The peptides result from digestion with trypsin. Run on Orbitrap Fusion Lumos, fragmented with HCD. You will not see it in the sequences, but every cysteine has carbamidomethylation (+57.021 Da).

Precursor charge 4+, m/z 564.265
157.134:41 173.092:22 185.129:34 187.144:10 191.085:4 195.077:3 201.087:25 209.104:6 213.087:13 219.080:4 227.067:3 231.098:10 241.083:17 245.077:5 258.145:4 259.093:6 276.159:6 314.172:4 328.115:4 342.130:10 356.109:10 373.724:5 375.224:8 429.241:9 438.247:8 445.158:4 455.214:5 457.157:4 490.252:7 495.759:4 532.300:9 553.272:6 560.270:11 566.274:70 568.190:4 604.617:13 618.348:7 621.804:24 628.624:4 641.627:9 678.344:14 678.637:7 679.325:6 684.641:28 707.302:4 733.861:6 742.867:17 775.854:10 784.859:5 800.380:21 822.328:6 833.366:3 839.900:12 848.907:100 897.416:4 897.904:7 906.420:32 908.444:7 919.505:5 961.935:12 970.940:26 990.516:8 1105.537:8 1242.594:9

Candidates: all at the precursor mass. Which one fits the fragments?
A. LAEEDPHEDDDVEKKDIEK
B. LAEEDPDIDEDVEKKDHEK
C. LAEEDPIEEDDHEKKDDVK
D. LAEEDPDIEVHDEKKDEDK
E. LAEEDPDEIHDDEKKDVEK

Chosen: E (LAEEDPDEIHDDEKKDVEK). Looking at matched b and y ions, we get 9 for A, 10 for B, 10 for C, 11 for D and 22 for E.

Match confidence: confident, 99%
Labelled peaks:
157.134 → a(2)
173.092 → int(AE-CO)
185.129 → b(2)
201.087 → int(AE)
213.087 → int(DP)
227.067 → int(ED-H2O)
231.098 → int(EE-CO)
241.083 → int(EE-H2O)
245.077 → int(ED)
258.145 → y(2)-H2O
259.093 → int(EE)
276.159 → y(2)
314.172 → b(3)
328.115 → int(DPD)
342.130 → int(EDP)
373.724 → y(6)++
375.224 → y(3)
429.241 → y(7)-H2O++
438.247 → y(7)++
445.158 → int(AEED)
455.214 → int(PDEI)
457.157 → int(EDPD)
490.252 → y(4)
495.759 → y(8)++
553.272 → y(9)++
566.274 → y(14)+++
604.617 → y(15)+++
618.348 → y(5)
621.804 → y(10)++
678.344 → y(11)++
707.302 → int(PDEIHD)
733.861 → y(12)-H2O++
742.867 → y(12)++
800.380 → y(13)++
839.900 → y(14)-H2O++
848.907 → y(14)++
897.416 → y(15)-H2O++
897.904 → y(15)-NH3++
906.420 → y(15)++
961.935 → y(16)-H2O++
970.940 → y(16)++
990.516 → y(8)
1105.537 → y(9)
1242.594 → y(10)